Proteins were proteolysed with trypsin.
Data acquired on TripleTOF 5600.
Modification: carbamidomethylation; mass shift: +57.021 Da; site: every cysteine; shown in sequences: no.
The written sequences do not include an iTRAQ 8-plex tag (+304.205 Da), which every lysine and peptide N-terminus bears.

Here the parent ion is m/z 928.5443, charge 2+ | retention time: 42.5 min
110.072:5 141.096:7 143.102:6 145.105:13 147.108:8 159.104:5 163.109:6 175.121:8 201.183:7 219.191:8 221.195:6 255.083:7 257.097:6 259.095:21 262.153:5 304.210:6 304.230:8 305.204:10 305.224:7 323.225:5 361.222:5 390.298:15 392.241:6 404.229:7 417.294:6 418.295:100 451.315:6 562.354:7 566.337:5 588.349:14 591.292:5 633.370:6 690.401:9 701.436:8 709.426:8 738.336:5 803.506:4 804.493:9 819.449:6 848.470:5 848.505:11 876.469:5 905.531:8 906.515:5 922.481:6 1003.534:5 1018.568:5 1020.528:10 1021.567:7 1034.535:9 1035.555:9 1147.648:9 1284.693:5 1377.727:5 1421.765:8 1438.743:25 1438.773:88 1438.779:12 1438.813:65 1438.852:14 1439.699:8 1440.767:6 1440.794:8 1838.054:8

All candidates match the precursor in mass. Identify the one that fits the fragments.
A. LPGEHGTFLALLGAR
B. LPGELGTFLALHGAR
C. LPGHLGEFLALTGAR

C fits best. Matching the b and y ions to the spectrum gives 5 for A, 4 for B and 10 for C.

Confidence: 0.99
Matched peaks: b1 at 418.295, a1 at 390.298, y6 at 588.349, y14 at 1438.779, y8 at 848.505, b5-18 at 804.493, y11 at 1147.648, y7 at 701.436, y1 at 175.121, y14-17 at 1421.765, b4 at 709.426, y4 at 404.229, immonium H at 110.072, y12 at 1284.693, int. PGHLGE at 591.292